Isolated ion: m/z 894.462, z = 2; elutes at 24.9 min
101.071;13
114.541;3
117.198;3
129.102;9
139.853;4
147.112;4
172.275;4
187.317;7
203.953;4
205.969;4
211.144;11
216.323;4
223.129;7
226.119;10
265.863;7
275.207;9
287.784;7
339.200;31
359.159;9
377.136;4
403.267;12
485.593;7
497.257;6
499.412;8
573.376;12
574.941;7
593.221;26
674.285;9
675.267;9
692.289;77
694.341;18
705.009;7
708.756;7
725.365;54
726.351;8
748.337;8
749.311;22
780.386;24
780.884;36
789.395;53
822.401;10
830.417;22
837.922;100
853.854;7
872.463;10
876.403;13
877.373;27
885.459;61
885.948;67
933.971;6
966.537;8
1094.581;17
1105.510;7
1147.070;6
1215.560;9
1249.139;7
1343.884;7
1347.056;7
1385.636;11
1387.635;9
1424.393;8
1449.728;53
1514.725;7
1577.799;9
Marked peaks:
imm. Q: 101.071
y1-H2O: 129.102
y1: 147.112
b2: 211.144
internal PQ: 226.119
y2: 275.207
b3: 339.200
internal EGAT: 359.159
y3: 403.267
y5: 573.376
b6: 694.341
y13 2+: 725.365
y14-H2O 2+: 780.386
y14-NH3 2+: 780.884
y14 2+: 789.395
b8: 822.401
y15 2+: 837.922
precursor-H2O 2+: 885.459
precursor-NH3 2+: 885.948
y8: 966.537
y10: 1094.581
b11: 1215.560
b13: 1385.636
y13: 1449.728
y14: 1577.799
Proposed peptide: IPQPEEGATYEGIQKK
Estimated probability: 99%
Other contenders: nothing close
Mods: none; Monoisotopic mass: 1786.9101 Da; Intensity explained: 62%; Bonds covered: 9 of 15; Order not fixed by the main ion series: P4-E6, G7-A8, T9-E11, G12-I13

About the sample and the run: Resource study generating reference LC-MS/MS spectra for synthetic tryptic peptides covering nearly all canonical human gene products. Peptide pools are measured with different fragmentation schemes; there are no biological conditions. The sample: run type: standard. The method of fragmentation was HCD. These are synthetic peptides, not a digest.